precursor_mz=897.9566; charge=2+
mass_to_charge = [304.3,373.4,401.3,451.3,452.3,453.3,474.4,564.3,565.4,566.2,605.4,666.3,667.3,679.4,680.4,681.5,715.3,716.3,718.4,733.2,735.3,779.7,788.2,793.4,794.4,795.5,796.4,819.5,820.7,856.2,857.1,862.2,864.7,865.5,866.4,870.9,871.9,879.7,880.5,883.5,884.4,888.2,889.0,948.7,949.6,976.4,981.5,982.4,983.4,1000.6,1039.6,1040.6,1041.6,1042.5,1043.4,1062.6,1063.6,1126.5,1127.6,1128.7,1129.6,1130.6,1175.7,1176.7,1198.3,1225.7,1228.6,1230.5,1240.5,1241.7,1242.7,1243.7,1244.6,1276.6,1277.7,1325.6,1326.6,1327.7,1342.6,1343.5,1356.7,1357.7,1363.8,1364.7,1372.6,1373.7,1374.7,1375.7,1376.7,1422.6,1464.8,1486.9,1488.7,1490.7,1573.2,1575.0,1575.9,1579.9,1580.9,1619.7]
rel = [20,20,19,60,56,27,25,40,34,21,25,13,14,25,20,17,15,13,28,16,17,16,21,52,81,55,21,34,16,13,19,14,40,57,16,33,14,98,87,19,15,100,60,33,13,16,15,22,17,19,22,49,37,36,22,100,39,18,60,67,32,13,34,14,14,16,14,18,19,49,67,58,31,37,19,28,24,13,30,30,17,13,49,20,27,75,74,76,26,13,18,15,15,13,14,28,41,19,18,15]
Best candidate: SQDTSTLNETLMTLLK (high)
PTMs: none; Precursor error: -5.3 ppm; Matched intensity: 20%; Measured neutral mass: 1793.899 Da; Order not shown by the fragments: S1-Q2, L14-K16
Interpreted peaks: {"y9": 1062.6, "y12": 1363.8, "y9 iso1": 1063.6, "y11": 1276.6, "y10": 1175.7, "y7": 819.5, "y8": 948.7, "y6": 718.4, "y4": 474.4, "y5": 605.4, "y3": 373.4, "y12 iso1": 1364.7, "y14": 1579.9, "y11 iso1": 1277.7, "y14 iso1": 1580.9, "y13": 1464.8, "y7 iso1": 820.7, "b7": 733.2, "b9": 976.4, "b7-H2O": 715.3, "y10 iso1": 1176.7, "b13": 1422.6, "y8 iso1": 949.6}

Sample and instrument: Organisms in this study: Bathymodiolus thermophilus and Bathymodiolus azoricus. Sample conditions: material: gill tissue. Enzyme: trypsin. The fragment scans are low resolution (about ±0.5 m/z).